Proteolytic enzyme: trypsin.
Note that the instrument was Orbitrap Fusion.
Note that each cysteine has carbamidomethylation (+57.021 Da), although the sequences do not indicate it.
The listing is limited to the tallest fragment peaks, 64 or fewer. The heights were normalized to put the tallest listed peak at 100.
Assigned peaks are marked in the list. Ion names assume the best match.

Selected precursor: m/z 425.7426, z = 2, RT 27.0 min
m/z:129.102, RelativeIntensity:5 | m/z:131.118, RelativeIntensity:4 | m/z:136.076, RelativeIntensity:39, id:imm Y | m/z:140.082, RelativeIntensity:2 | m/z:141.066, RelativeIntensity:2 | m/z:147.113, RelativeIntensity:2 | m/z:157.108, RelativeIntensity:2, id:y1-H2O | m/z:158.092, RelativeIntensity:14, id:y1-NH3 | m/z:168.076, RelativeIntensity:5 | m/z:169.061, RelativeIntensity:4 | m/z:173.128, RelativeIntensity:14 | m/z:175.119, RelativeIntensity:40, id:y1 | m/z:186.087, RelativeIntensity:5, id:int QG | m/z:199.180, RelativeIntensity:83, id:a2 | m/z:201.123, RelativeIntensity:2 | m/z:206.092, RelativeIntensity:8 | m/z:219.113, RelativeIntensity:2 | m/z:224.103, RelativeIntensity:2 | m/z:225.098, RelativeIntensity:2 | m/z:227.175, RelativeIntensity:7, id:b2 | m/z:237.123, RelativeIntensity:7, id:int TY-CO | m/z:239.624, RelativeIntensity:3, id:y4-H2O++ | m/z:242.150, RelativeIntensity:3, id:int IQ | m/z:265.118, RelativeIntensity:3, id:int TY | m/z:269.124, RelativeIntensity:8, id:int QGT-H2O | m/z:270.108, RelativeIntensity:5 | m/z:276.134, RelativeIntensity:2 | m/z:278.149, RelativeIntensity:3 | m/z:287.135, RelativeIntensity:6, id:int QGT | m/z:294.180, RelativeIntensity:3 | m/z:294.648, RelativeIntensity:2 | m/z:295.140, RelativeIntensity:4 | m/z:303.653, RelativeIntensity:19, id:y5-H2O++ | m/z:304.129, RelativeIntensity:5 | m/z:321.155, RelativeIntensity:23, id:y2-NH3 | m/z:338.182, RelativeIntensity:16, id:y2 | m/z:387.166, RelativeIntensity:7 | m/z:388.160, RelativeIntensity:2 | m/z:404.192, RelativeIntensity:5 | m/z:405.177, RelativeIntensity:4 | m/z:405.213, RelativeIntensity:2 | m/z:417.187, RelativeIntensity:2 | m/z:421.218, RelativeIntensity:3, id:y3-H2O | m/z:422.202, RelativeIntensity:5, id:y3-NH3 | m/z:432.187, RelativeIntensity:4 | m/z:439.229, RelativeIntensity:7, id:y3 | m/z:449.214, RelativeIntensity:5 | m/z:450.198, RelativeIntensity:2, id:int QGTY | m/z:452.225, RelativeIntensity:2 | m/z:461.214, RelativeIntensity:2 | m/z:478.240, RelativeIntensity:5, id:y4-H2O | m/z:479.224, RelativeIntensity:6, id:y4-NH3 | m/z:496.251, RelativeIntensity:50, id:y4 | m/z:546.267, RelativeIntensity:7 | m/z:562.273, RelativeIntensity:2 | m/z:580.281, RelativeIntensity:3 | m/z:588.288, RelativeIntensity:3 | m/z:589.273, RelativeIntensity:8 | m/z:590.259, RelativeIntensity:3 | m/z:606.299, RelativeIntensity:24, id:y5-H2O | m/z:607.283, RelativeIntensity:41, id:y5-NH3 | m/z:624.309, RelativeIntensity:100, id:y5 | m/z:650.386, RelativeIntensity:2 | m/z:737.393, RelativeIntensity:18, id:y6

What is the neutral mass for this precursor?
It comes to 849.471 Da, via (m/z − 1.00728) × 2.

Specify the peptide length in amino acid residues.
7 residues long.

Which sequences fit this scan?
LIQGTYR (99%)

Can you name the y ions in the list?
y1, y2, y3, y4, y5 and y6.

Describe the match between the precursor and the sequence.
From the calculated m/z, 425.7427, an error of -0.2 ppm follows.